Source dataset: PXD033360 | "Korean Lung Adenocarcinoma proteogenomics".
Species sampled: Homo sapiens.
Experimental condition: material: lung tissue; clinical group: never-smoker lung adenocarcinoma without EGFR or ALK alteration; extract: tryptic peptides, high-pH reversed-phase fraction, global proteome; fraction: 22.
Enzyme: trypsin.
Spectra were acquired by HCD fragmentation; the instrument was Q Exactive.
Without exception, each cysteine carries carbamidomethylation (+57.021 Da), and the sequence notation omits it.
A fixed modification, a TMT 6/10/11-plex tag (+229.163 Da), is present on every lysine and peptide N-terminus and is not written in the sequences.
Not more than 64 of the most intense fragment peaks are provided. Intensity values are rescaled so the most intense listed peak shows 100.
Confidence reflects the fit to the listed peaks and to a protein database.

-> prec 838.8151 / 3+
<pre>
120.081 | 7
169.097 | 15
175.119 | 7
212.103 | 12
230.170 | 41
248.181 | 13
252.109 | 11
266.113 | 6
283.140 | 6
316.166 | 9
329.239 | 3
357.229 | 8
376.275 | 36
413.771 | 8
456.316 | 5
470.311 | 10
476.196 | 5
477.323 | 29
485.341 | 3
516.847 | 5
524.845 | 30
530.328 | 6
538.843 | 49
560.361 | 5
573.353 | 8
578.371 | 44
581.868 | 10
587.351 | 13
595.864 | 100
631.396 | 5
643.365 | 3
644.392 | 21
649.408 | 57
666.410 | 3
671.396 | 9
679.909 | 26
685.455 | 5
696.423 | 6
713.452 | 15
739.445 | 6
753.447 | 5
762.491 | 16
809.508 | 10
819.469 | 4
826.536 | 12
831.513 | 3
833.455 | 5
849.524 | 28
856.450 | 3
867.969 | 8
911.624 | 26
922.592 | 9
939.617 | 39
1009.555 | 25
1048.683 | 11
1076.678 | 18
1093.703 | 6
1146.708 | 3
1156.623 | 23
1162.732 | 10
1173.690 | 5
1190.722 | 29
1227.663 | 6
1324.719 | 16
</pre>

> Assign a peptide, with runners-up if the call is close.
- VRVELLHNPAFCSLATTK	confident

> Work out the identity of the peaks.
imm F (120.081), internal-PA (169.097), internal-NP (212.103), whole tag (230.170), internal-HN (252.109), internal-NPA (283.140), internal-PAF (316.166), b1 (329.239), b4^2 (357.229), y1 (376.275), b5^2 (413.771), b6^2 (470.311), internal-PAFC (476.196), y2 (477.323), b2 (485.341), b7-NH3^2 (530.328), b7^2 (538.843), y3-H2O (560.361), y3 (578.371), b8-NH3^2 (587.351), b8^2 (595.864), y4-H2O (631.396), b9^2 (644.392), y4 (649.408), b10-NH3^2 (671.396), b10^2 (679.909), a4 (685.455), b4-NH3 (696.423), b4 (713.452), b11^2 (753.447), y5 (762.491), b5-NH3 (809.508), b5 (826.536), y6-H2O (831.513), b12^2 (833.455), y6 (849.524), b13-H2O^2 (867.969), a6 (911.624), b6-NH3 (922.592), b6 (939.617), y7 (1009.555), a7 (1048.683), b7 (1076.678), y8 (1156.623), a8 (1162.732), b8-NH3 (1173.690), b8 (1190.722), y9 (1227.663), y10 (1324.719)

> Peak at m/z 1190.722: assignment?
That peak, m/z 1190.722, is b8: the first 8 residues (VRVELLHN), charge 1+.